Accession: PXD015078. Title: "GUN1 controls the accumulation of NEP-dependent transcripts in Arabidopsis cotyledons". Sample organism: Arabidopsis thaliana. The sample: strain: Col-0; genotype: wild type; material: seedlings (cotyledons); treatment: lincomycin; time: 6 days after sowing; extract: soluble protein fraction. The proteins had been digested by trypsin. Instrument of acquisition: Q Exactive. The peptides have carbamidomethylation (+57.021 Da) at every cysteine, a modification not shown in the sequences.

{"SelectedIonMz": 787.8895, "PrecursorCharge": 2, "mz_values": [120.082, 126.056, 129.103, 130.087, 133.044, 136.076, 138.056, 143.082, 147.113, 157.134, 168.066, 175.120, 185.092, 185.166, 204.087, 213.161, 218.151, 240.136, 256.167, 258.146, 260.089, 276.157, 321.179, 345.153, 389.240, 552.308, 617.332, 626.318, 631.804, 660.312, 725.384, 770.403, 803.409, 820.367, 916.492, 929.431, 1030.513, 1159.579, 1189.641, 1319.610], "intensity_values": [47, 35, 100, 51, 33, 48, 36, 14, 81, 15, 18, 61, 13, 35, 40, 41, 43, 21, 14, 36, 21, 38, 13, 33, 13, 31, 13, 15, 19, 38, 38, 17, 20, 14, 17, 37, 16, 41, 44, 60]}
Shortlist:
- AAICENINHYIEK	secure, 99%
Chemical formula: C68H107N19O22S | Explained intensity: 48% | Measured neutral mass: 1573.764 Da | Order not shown by the fragments: E5-N6, N8-H9
Fragment ions:
129.103 y1-H2O
147.113 y1
1319.610 y10
130.087 y1-NH3
136.076 Imm-Y
1159.579 y9
660.312 y10²⁺
276.157 y2
258.146 y2-H2O
133.044 Imm-C(cam)
552.308 y4
803.409 y6
916.492 y7
143.082 b2
256.167 b3
389.240 y3